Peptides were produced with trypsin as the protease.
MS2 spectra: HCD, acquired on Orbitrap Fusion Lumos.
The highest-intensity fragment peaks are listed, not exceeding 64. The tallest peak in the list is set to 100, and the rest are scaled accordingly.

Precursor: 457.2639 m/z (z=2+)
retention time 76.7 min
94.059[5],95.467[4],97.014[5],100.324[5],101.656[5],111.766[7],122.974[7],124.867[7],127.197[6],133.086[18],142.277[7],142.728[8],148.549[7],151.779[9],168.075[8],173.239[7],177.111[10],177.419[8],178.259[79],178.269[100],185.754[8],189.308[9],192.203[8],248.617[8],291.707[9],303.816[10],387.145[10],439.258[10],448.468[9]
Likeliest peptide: VIEPRSGR - uncertain
Neutral mass: 912.513 Da
Peaks accounted for: b4 (439.258)